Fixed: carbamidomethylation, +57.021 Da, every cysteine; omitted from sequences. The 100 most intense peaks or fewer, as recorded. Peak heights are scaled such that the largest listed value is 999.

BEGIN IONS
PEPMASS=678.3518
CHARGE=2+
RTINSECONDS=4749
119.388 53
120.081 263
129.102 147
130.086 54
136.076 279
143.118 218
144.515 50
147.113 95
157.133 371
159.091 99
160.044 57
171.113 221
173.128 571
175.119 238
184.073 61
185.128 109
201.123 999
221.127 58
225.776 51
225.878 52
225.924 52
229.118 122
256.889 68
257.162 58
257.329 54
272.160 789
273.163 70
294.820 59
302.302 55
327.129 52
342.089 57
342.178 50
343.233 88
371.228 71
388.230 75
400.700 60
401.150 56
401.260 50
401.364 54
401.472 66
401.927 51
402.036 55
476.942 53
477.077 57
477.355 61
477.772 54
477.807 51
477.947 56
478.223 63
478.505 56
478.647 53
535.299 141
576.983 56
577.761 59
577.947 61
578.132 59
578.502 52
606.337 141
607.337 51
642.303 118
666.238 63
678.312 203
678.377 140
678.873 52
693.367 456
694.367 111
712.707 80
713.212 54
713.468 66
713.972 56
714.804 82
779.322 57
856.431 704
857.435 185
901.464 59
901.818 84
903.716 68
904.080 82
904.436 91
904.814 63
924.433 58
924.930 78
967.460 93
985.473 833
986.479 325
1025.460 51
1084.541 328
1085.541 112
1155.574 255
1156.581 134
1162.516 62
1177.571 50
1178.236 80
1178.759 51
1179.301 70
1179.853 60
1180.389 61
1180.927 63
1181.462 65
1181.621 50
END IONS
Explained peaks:
- imm(F), 120.081
- imm(Y), 136.076
- internal AV-CO, 143.118
- internal LA-CO, 157.133
- internal AV, 171.113
- a2, 173.128
- y1, 175.119
- internal LA, 185.128
- b2, 201.123
- internal VE, 229.118
- y2-NH3, 257.162
- b3, 272.160
- b3 isotope, 273.163
- a4, 343.233
- b4, 371.228
- y3, 388.230
- y4, 535.299
- y5, 606.337
- y5 isotope, 607.337
- y6, 693.367
- y6 isotope, 694.367
- y7, 856.431
- y7 isotope, 857.435
- y8-H2O, 967.460
- y8, 985.473
- y8 isotope, 986.479
- y9, 1084.541
- y9 isotope, 1085.541
- y10, 1155.574
- y10 isotope, 1156.581
Peptide call: SLAVEYSAFNVR - firm
Modifications: none
Formula: C61H94N16O19
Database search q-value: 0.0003
Protein: Sorbitol utilization protein sou2 (A0A0F7SK71)
Position in protein: 195-206
Taxon: Phaffia rhodozyma
Order not fixed by the main ion series: S1-L2, N10-V11

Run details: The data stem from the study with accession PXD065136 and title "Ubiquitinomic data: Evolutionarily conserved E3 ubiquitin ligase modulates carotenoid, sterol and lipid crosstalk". Derived from Phaffia rhodozyma. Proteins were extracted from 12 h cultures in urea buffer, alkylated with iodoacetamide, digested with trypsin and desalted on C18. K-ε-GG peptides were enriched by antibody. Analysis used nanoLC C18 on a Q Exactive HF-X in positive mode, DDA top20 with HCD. Proteolysis: trypsin. Tandem mass spectra were obtained on Q Exactive HF-X by means of HCD fragmentation.